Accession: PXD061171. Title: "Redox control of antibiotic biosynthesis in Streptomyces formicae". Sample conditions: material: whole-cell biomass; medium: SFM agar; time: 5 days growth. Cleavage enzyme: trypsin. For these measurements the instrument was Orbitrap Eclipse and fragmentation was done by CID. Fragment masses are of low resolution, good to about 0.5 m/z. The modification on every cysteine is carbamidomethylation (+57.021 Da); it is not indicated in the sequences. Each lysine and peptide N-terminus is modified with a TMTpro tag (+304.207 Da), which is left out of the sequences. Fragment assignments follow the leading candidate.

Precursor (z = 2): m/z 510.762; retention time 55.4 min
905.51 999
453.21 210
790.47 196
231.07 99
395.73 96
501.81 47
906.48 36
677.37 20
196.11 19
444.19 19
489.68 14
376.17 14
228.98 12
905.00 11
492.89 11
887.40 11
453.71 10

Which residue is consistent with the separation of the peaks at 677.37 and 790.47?
The gap is 113.10, which matches leucine or isoleucine (L/I), residue mass 113.08.

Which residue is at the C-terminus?
It is proline (P).

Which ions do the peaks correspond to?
{"y2": 231.07, "p-18^2": 501.81, "b4": 677.37, "b5": 790.47, "b6-18": 887.40, "b6": 905.51, "b6 iso1": 906.48}

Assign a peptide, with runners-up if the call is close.
AADDLDP, 99%

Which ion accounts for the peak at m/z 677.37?
mz=677.37; ion=b4; description=the first 4 residues (AADD), charge 1+

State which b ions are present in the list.
b4, b5 and b6.